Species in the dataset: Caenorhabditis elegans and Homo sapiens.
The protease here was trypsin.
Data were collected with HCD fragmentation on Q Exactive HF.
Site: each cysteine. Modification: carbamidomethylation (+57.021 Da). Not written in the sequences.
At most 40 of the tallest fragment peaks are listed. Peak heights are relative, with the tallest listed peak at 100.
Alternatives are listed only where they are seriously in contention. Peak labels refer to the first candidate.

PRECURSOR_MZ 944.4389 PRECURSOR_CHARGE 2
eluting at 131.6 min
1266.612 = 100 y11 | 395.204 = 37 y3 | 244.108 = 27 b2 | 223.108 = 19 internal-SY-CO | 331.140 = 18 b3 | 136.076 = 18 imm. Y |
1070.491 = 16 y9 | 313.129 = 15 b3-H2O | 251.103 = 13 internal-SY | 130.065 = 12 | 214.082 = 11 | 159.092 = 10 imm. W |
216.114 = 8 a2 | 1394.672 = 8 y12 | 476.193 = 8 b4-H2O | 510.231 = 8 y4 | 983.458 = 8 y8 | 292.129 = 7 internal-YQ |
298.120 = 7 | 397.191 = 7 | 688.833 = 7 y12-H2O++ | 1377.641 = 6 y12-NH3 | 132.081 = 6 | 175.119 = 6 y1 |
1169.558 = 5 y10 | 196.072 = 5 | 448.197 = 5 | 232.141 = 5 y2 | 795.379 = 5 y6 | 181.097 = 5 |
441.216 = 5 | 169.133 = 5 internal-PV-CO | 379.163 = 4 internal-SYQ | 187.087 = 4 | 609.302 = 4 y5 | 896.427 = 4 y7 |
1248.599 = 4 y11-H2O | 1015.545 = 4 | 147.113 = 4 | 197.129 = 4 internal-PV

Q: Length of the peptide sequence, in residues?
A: The peptide has 16 residues.

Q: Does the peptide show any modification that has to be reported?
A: No reportable modification.

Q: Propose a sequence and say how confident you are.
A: GWSYQPVSSTWVDYGR
Posterior probability: 99%

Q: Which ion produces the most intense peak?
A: The m/z 1266.612 peak is y11, meaning the last 11 residues (PVSSTWVDYGR), charge 1+.

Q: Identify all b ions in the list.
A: b2 and b3.